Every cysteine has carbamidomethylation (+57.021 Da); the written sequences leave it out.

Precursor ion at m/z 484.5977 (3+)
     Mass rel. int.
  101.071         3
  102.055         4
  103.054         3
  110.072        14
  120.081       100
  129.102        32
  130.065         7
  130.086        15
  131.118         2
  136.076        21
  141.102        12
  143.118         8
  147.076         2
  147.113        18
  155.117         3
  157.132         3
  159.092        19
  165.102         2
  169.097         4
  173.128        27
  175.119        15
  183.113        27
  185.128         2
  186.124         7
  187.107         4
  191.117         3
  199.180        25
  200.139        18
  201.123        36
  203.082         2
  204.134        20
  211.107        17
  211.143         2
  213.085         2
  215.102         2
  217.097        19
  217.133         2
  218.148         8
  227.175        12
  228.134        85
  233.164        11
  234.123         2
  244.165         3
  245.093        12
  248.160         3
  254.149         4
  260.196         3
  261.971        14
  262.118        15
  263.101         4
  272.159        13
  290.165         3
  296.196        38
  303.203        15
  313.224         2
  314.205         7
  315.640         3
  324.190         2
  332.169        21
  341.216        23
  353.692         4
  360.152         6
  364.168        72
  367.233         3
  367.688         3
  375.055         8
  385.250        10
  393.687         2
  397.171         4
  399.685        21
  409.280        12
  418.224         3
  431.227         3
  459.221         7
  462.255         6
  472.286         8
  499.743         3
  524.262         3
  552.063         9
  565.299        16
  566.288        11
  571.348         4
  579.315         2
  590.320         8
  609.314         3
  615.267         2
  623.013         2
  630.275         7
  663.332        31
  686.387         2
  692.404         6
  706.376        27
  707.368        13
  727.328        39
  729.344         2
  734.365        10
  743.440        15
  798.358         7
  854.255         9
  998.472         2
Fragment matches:
- 110.072: imm. H
- 175.119: y1
- 200.139: a2
- 211.107: b2-NH3
- 228.134: b2
- 254.149: internal SLA-H2O
- 272.159: internal SLA
- 296.196: internal LLS-H2O
- 313.224: a3
- 314.205: internal LLS
- 315.640: y6^2+
- 324.190: b3-NH3
- 332.169: y7-CH4SO^2+
- 341.216: b3
- 364.168: y7^2+
- 367.688: y8-CH4SO^2+
- 399.685: y8^2+
- 499.743: y10^2+
- 630.275: y6
- 663.332: y7-CH4SO
- 727.328: y7
- 734.365: y8-CH4SO
- 798.358: y8
- 998.472: y10
Assignment: LNLLSLAPGGHM(+15.99)GR (confidence 99%)
Elemental formula: C62H106N20O18S; Monoisotopic mass: 1450.7715 Da; Precursor error: -0.1 ppm; Explained intensity: 38%; Bond coverage: 7 of 13; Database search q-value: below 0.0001; Neutral mass: 1450.771 Da; Order taken from the database: L1-N2, S5-L6, G9-G13

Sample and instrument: The sample analysed here came from Trichoplax sp. H2. Sample details: material: whole animals. The digestion used trypsin. Which instrument and fragmentation? Q Exactive and HCD.